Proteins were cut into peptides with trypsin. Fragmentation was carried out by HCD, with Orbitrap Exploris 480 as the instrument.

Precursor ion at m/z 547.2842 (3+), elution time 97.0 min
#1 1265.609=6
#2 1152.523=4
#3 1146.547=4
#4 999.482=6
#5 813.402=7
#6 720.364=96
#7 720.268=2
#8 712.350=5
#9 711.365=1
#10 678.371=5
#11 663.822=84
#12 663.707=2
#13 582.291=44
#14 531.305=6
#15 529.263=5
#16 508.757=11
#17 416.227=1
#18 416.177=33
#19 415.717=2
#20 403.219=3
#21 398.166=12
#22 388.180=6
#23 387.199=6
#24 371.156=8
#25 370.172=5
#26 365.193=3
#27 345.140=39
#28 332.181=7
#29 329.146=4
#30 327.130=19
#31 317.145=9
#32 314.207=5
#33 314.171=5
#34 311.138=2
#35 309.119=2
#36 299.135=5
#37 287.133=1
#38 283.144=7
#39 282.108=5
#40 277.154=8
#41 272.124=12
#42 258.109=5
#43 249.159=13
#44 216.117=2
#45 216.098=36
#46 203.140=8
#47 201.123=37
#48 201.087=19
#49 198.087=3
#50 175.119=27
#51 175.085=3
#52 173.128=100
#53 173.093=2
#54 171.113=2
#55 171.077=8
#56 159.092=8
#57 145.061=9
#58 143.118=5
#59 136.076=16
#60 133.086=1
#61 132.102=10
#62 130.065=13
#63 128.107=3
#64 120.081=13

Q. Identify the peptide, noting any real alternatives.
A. {"SLLYFWTWRPDR": "secure"}

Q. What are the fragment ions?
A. 120.081 -> F immonium, 136.076 -> Y immonium, 159.092 -> W immonium, 173.128 -> a2, 175.119 -> y1, 201.123 -> b2, 249.159 -> int LY-CO, 277.154 -> int LY, 283.144 -> int YF-CO, 311.138 -> int YF, 314.207 -> b3, 365.193 -> y5++, 370.172 -> y3-NH3, 387.199 -> y3, 415.717 -> y6++, 508.757 -> y7++, 582.291 -> y8++, 663.822 -> y9++, 711.365 -> y5-H2O, 712.350 -> y5-NH3, 720.364 -> y10++, 813.402 -> y6-NH3, 999.482 -> y7-NH3, 1146.547 -> y8-NH3

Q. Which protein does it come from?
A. Signal peptidase I (Pden_0420, A1AZ40), residues 246 to 257.

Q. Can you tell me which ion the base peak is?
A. Assignment for m/z 173.128: a2, i.e. the first 2 residues (SL), charge 1+, minus CO.

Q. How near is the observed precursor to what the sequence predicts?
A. The calculated m/z is 547.2842, so the error is 0.0 ppm.

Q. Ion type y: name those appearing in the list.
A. y1, y3, y5, y6, y7, y8, y9 and y10.